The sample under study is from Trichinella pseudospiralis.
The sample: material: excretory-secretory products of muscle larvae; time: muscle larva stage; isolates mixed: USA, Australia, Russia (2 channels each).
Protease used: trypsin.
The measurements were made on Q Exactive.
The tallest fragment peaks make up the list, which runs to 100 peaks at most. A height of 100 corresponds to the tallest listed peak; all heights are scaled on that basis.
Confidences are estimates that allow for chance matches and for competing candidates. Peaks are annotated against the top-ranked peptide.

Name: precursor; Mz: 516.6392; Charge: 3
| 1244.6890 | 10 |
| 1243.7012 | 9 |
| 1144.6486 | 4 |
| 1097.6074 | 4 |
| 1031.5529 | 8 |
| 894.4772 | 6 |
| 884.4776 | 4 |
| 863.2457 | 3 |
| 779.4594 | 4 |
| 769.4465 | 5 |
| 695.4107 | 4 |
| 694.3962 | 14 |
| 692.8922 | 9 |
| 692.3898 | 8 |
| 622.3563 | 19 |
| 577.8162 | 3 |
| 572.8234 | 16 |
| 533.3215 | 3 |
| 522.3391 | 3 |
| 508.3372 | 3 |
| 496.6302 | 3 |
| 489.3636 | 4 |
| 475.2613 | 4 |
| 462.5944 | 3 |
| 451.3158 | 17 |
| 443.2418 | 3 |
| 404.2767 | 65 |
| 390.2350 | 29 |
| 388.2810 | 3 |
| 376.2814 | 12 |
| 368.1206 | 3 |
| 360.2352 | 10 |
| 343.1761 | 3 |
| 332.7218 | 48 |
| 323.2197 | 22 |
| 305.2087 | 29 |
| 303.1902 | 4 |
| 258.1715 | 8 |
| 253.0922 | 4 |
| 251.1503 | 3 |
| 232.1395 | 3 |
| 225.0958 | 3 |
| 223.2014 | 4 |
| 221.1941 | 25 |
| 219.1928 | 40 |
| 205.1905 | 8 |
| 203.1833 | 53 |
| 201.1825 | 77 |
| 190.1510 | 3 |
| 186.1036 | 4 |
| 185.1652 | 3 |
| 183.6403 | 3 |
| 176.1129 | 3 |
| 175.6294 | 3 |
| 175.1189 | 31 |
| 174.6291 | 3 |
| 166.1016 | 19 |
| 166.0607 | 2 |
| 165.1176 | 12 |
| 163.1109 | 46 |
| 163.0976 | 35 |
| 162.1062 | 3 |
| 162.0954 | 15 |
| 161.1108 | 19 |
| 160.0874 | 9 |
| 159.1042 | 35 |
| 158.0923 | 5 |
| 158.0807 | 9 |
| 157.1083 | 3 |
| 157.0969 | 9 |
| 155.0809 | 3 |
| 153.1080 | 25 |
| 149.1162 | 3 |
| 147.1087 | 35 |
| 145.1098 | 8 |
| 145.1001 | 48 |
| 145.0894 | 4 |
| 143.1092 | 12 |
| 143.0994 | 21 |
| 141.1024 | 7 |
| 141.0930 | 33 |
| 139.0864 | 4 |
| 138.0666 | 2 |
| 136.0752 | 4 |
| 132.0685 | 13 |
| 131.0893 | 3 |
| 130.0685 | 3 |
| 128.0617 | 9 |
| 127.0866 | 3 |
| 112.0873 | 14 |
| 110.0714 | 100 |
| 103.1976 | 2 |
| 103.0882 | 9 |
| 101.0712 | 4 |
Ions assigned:
- y1 +R, 175.1189
- y2 +G, 232.1395
- y3(2+) +K(+304.21), 332.7218
- y4 +D, 779.4594
- y4(2+), 390.2350
- y5 +D, 894.4772
- y6 +H, 1031.5529
- y7 +I, 1144.6486
- y7(2+), 572.8234
- b1 +(+304.21)-V, 404.2767
- b4 +IHD, 769.4465
- b5 +D, 884.4776
- y1-H2O, 157.1083
- y1-NH3, 158.0923
- a1, 376.2814
- a2, 489.3636
- internal HDD, 368.1206
- immonium H, 110.0714
- immonium R-NH3, 112.0873
- tag ion, 305.2087
Best candidate: (+304.21)-VIHDDK(+304.21)GR (99%)
PTMs: an iTRAQ 8-plex tag on the N-terminus and an iTRAQ 8-plex tag on K6
Formula: C53[13C]14H114N20[15N]2O19
Error: -5.4 ppm
Protein's organism: Trichinella pseudospiralis
Neutral mass: 1546.896 Da
Order taken from the database: none